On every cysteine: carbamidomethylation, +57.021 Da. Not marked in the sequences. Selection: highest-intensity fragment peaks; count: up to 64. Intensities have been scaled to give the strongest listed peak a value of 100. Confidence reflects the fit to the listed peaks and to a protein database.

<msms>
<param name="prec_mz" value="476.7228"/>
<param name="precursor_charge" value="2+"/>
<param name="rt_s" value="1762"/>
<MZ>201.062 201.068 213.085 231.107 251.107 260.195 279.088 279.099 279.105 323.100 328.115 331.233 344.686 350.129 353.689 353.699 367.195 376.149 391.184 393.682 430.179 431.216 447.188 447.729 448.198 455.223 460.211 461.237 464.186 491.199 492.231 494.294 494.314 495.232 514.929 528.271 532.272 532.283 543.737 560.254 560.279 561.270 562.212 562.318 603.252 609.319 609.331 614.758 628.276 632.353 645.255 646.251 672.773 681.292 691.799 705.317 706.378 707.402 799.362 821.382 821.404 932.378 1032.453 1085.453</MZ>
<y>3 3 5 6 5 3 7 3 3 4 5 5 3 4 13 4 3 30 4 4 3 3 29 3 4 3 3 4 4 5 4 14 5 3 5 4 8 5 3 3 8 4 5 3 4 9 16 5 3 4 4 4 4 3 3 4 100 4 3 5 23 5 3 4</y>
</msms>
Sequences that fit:
- MDPDYALK, probability 99%
Theoretical neutral mass: 951.4372 Da | Mass error: -6.4 ppm | Share of listed intensity explained: 49% | Bond coverage: 6 of 7 | Organism: Candidatus Lokiarchaeum | Stretches of unproven order: L7-K8
Assigned peaks:
ion	m/z
y2 +LK	260.195
y3 +A	331.233
y4 +Y	494.294
y5 +D	609.319
y6 +P	706.378
y6^2+	353.689
y7 +D	821.404
y6-H2O^2+	344.686
internal PDY	376.149
internal PDYA	447.188

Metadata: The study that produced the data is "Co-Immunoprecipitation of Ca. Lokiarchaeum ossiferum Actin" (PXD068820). Source organism: Candidatus Lokiarchaeum ossiferum. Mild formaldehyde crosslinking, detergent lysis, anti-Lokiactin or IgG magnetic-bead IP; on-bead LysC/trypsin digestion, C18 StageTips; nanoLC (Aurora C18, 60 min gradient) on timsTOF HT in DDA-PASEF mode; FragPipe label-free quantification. Enzyme used for proteolysis: trypsin. Note that the instrument was timsTOF HT.